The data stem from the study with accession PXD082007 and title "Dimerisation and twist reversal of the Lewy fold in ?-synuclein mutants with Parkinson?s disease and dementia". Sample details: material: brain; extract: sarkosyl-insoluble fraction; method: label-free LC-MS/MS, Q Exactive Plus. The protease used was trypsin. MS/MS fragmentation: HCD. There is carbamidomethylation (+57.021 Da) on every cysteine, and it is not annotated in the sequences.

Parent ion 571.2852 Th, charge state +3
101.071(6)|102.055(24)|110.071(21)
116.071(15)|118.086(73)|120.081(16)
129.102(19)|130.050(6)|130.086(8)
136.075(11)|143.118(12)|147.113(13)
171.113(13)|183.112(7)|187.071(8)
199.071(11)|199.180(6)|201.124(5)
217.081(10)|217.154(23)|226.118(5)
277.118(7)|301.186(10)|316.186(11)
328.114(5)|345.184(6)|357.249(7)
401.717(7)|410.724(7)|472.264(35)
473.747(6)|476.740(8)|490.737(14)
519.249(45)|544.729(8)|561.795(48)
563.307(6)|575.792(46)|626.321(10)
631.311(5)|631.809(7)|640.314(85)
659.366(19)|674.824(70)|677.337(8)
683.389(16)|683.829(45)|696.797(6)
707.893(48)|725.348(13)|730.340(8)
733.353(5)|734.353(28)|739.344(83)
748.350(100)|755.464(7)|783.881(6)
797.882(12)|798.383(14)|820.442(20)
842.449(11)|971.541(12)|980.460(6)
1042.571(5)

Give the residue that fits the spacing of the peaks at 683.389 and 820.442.
The gap comes to 137.053. The residue that fits is histidine (H), residue mass 137.059.

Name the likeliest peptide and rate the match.
ILRGQDHCGIESEVV [99%]

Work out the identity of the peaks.
748.35  b13++
640.31  b11++
739.34  b13-H2O++
118.09  y1
674.82  b12-H2O++
575.79  b10++
519.25  b9++
683.83  b12++
102.06  immonium E
217.15  y2
110.07  immonium H
820.44  b7
683.39  b6
490.74  b8++
798.38  b14++ isotope
171.11  int. GI
797.88  b14++
143.12  int. GI-CO
199.07  int. ES-H2O
217.08  int. ES
401.72  b7-H2O++
631.81  b11-H2O++ isotope
410.72  b7++
101.07  immonium Q
199.18  a2
631.31  b11-H2O++

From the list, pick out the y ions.
y1 and y2.

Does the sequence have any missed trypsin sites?
The count is 1, after R3.